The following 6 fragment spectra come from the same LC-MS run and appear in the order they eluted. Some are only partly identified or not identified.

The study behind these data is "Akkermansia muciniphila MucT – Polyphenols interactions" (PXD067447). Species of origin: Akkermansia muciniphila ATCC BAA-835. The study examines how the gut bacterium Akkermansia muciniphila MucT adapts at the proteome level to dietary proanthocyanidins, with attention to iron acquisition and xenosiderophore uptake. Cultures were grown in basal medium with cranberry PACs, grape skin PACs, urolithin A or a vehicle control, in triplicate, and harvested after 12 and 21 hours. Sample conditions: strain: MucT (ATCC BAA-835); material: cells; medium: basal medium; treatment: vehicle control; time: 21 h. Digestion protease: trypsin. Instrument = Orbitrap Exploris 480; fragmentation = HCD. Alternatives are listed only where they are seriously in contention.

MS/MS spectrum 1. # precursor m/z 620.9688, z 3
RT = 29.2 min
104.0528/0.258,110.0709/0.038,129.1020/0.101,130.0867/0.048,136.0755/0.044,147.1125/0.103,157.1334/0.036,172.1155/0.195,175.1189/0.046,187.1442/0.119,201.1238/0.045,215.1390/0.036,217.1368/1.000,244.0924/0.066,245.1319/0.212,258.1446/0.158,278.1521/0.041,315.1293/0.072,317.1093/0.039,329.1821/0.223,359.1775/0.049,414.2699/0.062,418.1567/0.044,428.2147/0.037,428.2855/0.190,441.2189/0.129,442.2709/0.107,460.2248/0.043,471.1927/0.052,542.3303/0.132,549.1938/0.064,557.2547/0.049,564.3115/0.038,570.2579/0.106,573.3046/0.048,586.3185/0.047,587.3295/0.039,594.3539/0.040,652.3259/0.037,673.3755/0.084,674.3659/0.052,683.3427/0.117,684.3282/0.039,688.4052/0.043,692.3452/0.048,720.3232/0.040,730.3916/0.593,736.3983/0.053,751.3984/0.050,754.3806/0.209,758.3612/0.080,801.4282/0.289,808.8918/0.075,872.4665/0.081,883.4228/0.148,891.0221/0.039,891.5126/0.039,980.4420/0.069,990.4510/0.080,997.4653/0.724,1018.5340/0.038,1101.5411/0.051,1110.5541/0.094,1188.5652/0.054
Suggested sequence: none found
Measured neutral mass: 1859.885 Da

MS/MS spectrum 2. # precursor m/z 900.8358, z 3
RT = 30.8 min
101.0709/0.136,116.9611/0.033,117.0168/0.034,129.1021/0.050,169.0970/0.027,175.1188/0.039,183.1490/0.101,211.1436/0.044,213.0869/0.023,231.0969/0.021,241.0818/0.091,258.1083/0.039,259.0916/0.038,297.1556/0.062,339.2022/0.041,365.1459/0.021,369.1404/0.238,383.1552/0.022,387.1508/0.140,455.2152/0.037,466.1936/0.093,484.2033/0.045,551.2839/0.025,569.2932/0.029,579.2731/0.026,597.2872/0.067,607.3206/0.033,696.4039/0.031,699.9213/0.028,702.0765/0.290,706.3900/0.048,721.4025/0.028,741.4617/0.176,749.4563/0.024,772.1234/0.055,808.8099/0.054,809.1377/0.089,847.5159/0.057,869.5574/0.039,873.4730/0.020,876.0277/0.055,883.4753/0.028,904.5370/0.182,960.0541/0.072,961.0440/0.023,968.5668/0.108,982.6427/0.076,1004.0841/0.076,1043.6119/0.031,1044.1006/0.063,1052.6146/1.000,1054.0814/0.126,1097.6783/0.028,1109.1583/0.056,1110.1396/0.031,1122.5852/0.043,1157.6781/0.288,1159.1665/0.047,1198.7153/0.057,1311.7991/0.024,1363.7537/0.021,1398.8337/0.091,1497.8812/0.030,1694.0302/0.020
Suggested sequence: EEQPLPAQGGPVVSITDLKPVKLER, probability 99%
Chemical formula: C120H202N32O38
Protein match: Aspartyl protease (Amuc_0473, B2UNU1)
Measured neutral mass: 2699.486 Da
Order not shown by the fragments: P11-V12, P20-E24
Marked peaks:
101.0709/0.136 [imm. Q],116.9611/0.033 [unassigned],117.0168/0.034 [unassigned],129.1021/0.050 [unassigned],169.0970/0.027 [PA internal],175.1188/0.039 [y1],183.1490/0.101 [PL-CO internal],211.1436/0.044 [PL internal],213.0869/0.023 [unassigned],231.0969/0.021 [a2],241.0818/0.091 [b2-H2O],258.1083/0.039 [EQ internal],259.0916/0.038 [b2],297.1556/0.062 [PAQ internal],339.2022/0.041 [QPL internal],365.1459/0.021 [unassigned],369.1404/0.238 [b3-H2O],383.1552/0.022 [unassigned],387.1508/0.140 [b3],455.2152/0.037 [unassigned],466.1936/0.093 [b4-H2O],484.2033/0.045 [b4],551.2839/0.025 [unassigned],569.2932/0.029 [a5],579.2731/0.026 [b5-H2O],597.2872/0.067 [b5],607.3206/0.033 [unassigned],696.4039/0.031 [unassigned],699.9213/0.028 [y12²⁺],702.0765/0.290 [unassigned],706.3900/0.048 [unassigned],721.4025/0.028 [unassigned],741.4617/0.176 [y6],749.4563/0.024 [y13²⁺],772.1234/0.055 [y22³⁺],808.8099/0.054 [unassigned],809.1377/0.089 [unassigned],847.5159/0.057 [y15²⁺],869.5574/0.039 [y7],873.4730/0.020 [unassigned],876.0277/0.055 [y16²⁺],883.4753/0.028 [unassigned],904.5370/0.182 [y17²⁺],960.0541/0.072 [y18-NH3²⁺],961.0440/0.023 [unassigned],968.5668/0.108 [y18²⁺],982.6427/0.076 [y8],1004.0841/0.076 [y19²⁺],1043.6119/0.031 [y20-H2O²⁺],1044.1006/0.063 [y20-NH3²⁺],1052.6146/1.000 [y20²⁺],1054.0814/0.126 [unassigned],1097.6783/0.028 [y9],1109.1583/0.056 [y21²⁺],1110.1396/0.031 [unassigned],1122.5852/0.043 [unassigned],1157.6781/0.288 [y22²⁺],1159.1665/0.047 [unassigned],1198.7153/0.057 [y10],1311.7991/0.024 [y11],1363.7537/0.021 [unassigned],1398.8337/0.091 [y12],1497.8812/0.030 [unassigned],1694.0302/0.020 [y15]

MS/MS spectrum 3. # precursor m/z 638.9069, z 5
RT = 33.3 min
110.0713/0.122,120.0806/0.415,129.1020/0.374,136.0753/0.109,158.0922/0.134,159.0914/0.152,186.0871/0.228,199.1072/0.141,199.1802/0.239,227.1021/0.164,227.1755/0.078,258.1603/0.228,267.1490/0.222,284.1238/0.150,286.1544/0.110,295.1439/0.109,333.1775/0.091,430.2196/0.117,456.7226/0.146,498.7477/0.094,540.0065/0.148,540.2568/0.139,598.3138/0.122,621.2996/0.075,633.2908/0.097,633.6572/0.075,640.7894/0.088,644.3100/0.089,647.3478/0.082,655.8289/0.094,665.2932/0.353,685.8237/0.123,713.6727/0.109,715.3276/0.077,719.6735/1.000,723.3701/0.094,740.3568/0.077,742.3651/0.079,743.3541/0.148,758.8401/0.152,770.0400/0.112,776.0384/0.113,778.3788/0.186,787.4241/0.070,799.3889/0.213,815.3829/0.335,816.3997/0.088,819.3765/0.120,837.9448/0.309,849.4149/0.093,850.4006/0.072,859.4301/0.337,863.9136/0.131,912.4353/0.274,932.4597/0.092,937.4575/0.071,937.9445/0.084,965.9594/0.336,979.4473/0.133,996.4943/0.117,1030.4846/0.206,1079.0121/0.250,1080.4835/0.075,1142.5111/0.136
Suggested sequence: FFSPDALANAPEGFEC(+71.04)LDAKHPDWKGEK, probability 75% or other, probability 25%
Measured neutral mass: 3189.498 Da
Marked peaks:
110.0713/0.122 [imm. H],120.0806/0.415 [imm. F],129.1020/0.374 [y1-H2O],136.0753/0.109 [unassigned],158.0922/0.134 [AN-CO internal],159.0914/0.152 [imm. W],186.0871/0.228 [AN internal],199.1072/0.141 [PE-CO internal],199.1802/0.239 [unassigned],227.1021/0.164 [PE internal],227.1755/0.078 [unassigned],258.1603/0.228 [unassigned],267.1490/0.222 [a2],284.1238/0.150 [PDA internal],286.1544/0.110 [unassigned],295.1439/0.109 [b2],333.1775/0.091 [y3],430.2196/0.117 [y7²⁺],456.7226/0.146 [unassigned],498.7477/0.094 [y8²⁺],540.0065/0.148 [unassigned],540.2568/0.139 [unassigned],598.3138/0.122 [y10²⁺],621.2996/0.075 [unassigned],633.2908/0.097 [unassigned],633.6572/0.075 [unassigned],640.7894/0.088 [unassigned],644.3100/0.089 [y16³⁺],647.3478/0.082 [y5],655.8289/0.094 [y11²⁺],665.2932/0.353 [b6],685.8237/0.123 [unassigned],713.6727/0.109 [unassigned],715.3276/0.077 [unassigned],719.6735/1.000 [y18³⁺],723.3701/0.094 [unassigned],740.3568/0.077 [unassigned],742.3651/0.079 [unassigned],743.3541/0.148 [y19³⁺],758.8401/0.152 [unassigned],770.0400/0.112 [unassigned],776.0384/0.113 [unassigned],778.3788/0.186 [b7],787.4241/0.070 [unassigned],799.3889/0.213 [y13²⁺],815.3829/0.335 [unassigned],816.3997/0.088 [unassigned],819.3765/0.120 [unassigned],837.9448/0.309 [unassigned],849.4149/0.093 [b8],850.4006/0.072 [unassigned],859.4301/0.337 [y7],863.9136/0.131 [y14²⁺],912.4353/0.274 [unassigned],932.4597/0.092 [unassigned],937.4575/0.071 [y15²⁺],937.9445/0.084 [unassigned],965.9594/0.336 [y16²⁺],979.4473/0.133 [unassigned],996.4943/0.117 [y8],1030.4846/0.206 [y17²⁺],1079.0121/0.250 [y18²⁺],1080.4835/0.075 [unassigned],1142.5111/0.136 [unassigned]

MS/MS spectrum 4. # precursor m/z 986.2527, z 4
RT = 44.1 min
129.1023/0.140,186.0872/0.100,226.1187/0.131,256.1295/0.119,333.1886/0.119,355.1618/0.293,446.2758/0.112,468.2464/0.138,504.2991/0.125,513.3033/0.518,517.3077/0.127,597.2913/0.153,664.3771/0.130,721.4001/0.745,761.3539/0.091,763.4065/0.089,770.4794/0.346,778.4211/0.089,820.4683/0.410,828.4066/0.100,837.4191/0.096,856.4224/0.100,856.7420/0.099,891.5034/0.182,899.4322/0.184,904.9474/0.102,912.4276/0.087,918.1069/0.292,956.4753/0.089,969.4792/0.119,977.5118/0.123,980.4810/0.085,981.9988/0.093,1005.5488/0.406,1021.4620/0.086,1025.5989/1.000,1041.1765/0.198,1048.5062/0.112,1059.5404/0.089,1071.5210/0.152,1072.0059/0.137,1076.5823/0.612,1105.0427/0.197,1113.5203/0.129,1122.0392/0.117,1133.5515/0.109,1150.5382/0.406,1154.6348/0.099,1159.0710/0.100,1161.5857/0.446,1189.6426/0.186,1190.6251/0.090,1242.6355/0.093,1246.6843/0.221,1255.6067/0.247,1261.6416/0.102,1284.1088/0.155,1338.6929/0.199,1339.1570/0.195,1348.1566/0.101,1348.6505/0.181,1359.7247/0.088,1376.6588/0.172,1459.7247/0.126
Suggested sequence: KGSITPGHPEFRDTEGVECTTGPLGQGIANAVGFALSAR selected as M+1, probability 98%
Chemical formula: C170H270N50O56S
Protein match: Transketolase (Amuc_0530, B2UNZ8)
Measured neutral mass: 3940.982 Da (M+1 peak)
Order not shown by the fragments: K1-H8, P9-V17, C19-T20, P23-L24, S37-R39
Marked peaks:
129.1023/0.140 [unassigned],186.0872/0.100 [GQ internal],226.1187/0.131 [unassigned],256.1295/0.119 [b3-NH3],333.1886/0.119 [y3],355.1618/0.293 [unassigned],446.2758/0.112 [y4],468.2464/0.138 [unassigned],504.2991/0.125 [unassigned],513.3033/0.518 [unassigned],517.3077/0.127 [y5],597.2913/0.153 [unassigned],664.3771/0.130 [y6],721.4001/0.745 [y7],761.3539/0.091 [unassigned],763.4065/0.089 [unassigned],770.4794/0.346 [unassigned],778.4211/0.089 [b8],820.4683/0.410 [y8],828.4066/0.100 [unassigned],837.4191/0.096 [b24³⁺],856.4224/0.100 [b25³⁺],856.7420/0.099 [unassigned],891.5034/0.182 [y9],899.4322/0.184 [unassigned],904.9474/0.102 [b17²⁺],912.4276/0.087 [unassigned],918.1069/0.292 [b27³⁺],956.4753/0.089 [unassigned],969.4792/0.119 [b18²⁺],977.5118/0.123 [unassigned],980.4810/0.085 [unassigned],981.9988/0.093 [unassigned],1005.5488/0.406 [y10],1021.4620/0.086 [unassigned],1025.5989/1.000 [unassigned],1041.1765/0.198 [b31³⁺],1048.5062/0.112 [unassigned],1059.5404/0.089 [y11-NH3],1071.5210/0.152 [b20²⁺],1072.0059/0.137 [unassigned],1076.5823/0.612 [y11],1105.0427/0.197 [unassigned],1113.5203/0.129 [b21-NH3²⁺],1122.0392/0.117 [b21²⁺],1133.5515/0.109 [b11-H2O],1150.5382/0.406 [b22²⁺],1154.6348/0.099 [unassigned],1159.0710/0.100 [unassigned],1161.5857/0.446 [unassigned],1189.6426/0.186 [unassigned],1190.6251/0.090 [unassigned],1242.6355/0.093 [unassigned],1246.6843/0.221 [y13],1255.6067/0.247 [b24²⁺],1261.6416/0.102 [unassigned],1284.1088/0.155 [b25²⁺],1338.6929/0.199 [unassigned],1339.1570/0.195 [b26-H2O²⁺],1348.1566/0.101 [b26²⁺],1348.6505/0.181 [b26²⁺ 13C],1359.7247/0.088 [unassigned],1376.6588/0.172 [b27²⁺],1459.7247/0.126 [b29-H2O²⁺]

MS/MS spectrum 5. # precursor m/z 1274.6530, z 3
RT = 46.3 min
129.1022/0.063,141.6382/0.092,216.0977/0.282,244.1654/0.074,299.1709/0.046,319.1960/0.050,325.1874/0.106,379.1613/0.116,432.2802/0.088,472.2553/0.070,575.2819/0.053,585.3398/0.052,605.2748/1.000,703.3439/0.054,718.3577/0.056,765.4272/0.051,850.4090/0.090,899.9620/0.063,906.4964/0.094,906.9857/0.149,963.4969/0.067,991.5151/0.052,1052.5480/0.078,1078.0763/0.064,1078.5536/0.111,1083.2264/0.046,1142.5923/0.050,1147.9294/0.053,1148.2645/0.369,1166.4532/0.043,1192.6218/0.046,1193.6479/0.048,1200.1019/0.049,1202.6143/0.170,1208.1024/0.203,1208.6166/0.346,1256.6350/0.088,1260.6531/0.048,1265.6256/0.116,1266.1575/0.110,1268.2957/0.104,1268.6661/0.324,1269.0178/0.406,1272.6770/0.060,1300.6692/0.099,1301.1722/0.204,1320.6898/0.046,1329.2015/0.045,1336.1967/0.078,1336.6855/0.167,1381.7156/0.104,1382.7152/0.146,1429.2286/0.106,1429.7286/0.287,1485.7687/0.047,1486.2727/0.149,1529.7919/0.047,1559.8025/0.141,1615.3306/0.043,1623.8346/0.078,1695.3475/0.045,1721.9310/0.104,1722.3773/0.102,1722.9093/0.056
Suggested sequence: TNYPVQFIWAGKPYPMDHGAIEIFNRLN(+0.98)DLTAK selected as M+1, probability 45% or TNYPVQFIWAGKPYPMDHGAIEIFN(+0.98)RLNDLTAK selected as M+1, probability 45%
Protein match: Alpha-glucan phosphorylase (Amuc_0235, B2UMC9)
Measured neutral mass: 3820.937 Da (M+1 peak)
Marked peaks for the leading candidate:
129.1022/0.063 [y1-H2O],141.6382/0.092 [unassigned],216.0977/0.282 [b2],244.1654/0.074 [unassigned],299.1709/0.046 [unassigned],319.1960/0.050 [y3],325.1874/0.106 [PVQ internal],379.1613/0.116 [b3],432.2802/0.088 [y4],472.2553/0.070 [PVQF internal],575.2819/0.053 [b5],585.3398/0.052 [PVQFI internal],605.2748/1.000 [unassigned],703.3439/0.054 [b6],718.3577/0.056 [unassigned],765.4272/0.051 [y13-H2O²⁺],850.4090/0.090 [b7],899.9620/0.063 [unassigned],906.4964/0.094 [unassigned],906.9857/0.149 [y16²⁺],963.4969/0.067 [b8],991.5151/0.052 [unassigned],1052.5480/0.078 [unassigned],1078.0763/0.064 [unassigned],1078.5536/0.111 [y19²⁺],1083.2264/0.046 [unassigned],1142.5923/0.050 [unassigned],1147.9294/0.053 [unassigned],1148.2645/0.369 [y30³⁺],1166.4532/0.043 [unassigned],1192.6218/0.046 [y10],1193.6479/0.048 [unassigned],1200.1019/0.049 [y21-NH3²⁺],1202.6143/0.170 [b10-H2O],1208.1024/0.203 [unassigned],1208.6166/0.346 [y21²⁺],1256.6350/0.088 [unassigned],1260.6531/0.048 [unassigned],1265.6256/0.116 [unassigned],1266.1575/0.110 [unassigned],1268.2957/0.104 [p-H2O³⁺],1268.6661/0.324 [unassigned],1269.0178/0.406 [unassigned],1272.6770/0.060 [unassigned],1300.6692/0.099 [unassigned],1301.1722/0.204 [y23²⁺],1320.6898/0.046 [unassigned],1329.2015/0.045 [unassigned],1336.1967/0.078 [unassigned],1336.6855/0.167 [y24²⁺],1381.7156/0.104 [unassigned],1382.7152/0.146 [unassigned],1429.2286/0.106 [unassigned],1429.7286/0.287 [y25²⁺],1485.7687/0.047 [b13-NH3],1486.2727/0.149 [y26²⁺],1529.7919/0.047 [unassigned],1559.8025/0.141 [y27²⁺],1615.3306/0.043 [y28-NH3²⁺],1623.8346/0.078 [y28²⁺],1695.3475/0.045 [b29²⁺],1721.9310/0.104 [unassigned],1722.3773/0.102 [unassigned],1722.9093/0.056 [unassigned]

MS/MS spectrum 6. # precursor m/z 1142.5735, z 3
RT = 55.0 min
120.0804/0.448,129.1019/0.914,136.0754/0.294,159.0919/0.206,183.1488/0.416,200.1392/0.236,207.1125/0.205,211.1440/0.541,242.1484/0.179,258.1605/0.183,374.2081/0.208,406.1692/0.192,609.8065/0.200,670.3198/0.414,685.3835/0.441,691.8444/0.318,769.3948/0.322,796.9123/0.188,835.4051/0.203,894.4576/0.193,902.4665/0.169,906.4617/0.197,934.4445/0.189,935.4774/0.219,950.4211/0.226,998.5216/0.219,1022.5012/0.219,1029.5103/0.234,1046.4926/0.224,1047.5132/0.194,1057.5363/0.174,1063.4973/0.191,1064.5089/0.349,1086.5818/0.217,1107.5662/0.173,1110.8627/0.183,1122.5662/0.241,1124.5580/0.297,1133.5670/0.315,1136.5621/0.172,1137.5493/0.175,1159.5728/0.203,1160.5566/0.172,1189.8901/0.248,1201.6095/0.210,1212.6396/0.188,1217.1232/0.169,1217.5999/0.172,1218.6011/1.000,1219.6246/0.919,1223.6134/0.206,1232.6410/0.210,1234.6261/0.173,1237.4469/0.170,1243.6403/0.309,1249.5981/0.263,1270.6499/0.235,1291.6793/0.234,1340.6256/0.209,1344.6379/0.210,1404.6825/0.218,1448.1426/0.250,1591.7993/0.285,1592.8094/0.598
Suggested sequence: NYQTSQLDLPLCLGGEVPLYPWSYPNDVIK selected as M+3, probability 90%
Chemical formula: C158H236N36O47S
Protein match: Aspartyl/glutamyl-tRNA(Asn/Gln) amidotransferase subunit B (gatB, B2UMA7)
Measured neutral mass: 3424.699 Da (M+3 peak)
Order not shown by the fragments: N1-Q3, T4-D8, L11-V17, P18-Y20, P21-W22, S23-Y24, P25-K30
Marked peaks:
120.0804/0.448 [unassigned],129.1019/0.914 [y1-H2O],136.0754/0.294 [imm. Y],159.0919/0.206 [imm. W],183.1488/0.416 [unassigned],200.1392/0.236 [unassigned],207.1125/0.205 [unassigned],211.1440/0.541 [unassigned],242.1484/0.179 [unassigned],258.1605/0.183 [unassigned],374.2081/0.208 [PLY internal],406.1692/0.192 [b3],609.8065/0.200 [y10²⁺],670.3198/0.414 [unassigned],685.3835/0.441 [y6],691.8444/0.318 [unassigned],769.3948/0.322 [unassigned],796.9123/0.188 [unassigned],835.4051/0.203 [unassigned],894.4576/0.193 [unassigned],902.4665/0.169 [unassigned],906.4617/0.197 [unassigned],934.4445/0.189 [unassigned],935.4774/0.219 [y8],950.4211/0.226 [b8],998.5216/0.219 [unassigned],1022.5012/0.219 [unassigned],1029.5103/0.234 [unassigned],1046.4926/0.224 [unassigned],1047.5132/0.194 [unassigned],1057.5363/0.174 [unassigned],1063.4973/0.191 [b9],1064.5089/0.349 [b9 13C],1086.5818/0.217 [unassigned],1107.5662/0.173 [unassigned],1110.8627/0.183 [unassigned],1122.5662/0.241 [unassigned],1124.5580/0.297 [unassigned],1133.5670/0.315 [unassigned],1136.5621/0.172 [unassigned],1137.5493/0.175 [unassigned],1159.5728/0.203 [unassigned],1160.5566/0.172 [b10],1189.8901/0.248 [unassigned],1201.6095/0.210 [unassigned],1212.6396/0.188 [unassigned],1217.1232/0.169 [unassigned],1217.5999/0.172 [unassigned],1218.6011/1.000 [y10],1219.6246/0.919 [unassigned],1223.6134/0.206 [unassigned],1232.6410/0.210 [unassigned],1234.6261/0.173 [unassigned],1237.4469/0.170 [unassigned],1243.6403/0.309 [unassigned],1249.5981/0.263 [unassigned],1270.6499/0.235 [unassigned],1291.6793/0.234 [unassigned],1340.6256/0.209 [unassigned],1344.6379/0.210 [unassigned],1404.6825/0.218 [unassigned],1448.1426/0.250 [unassigned],1591.7993/0.285 [y13],1592.8094/0.598 [y13 13C]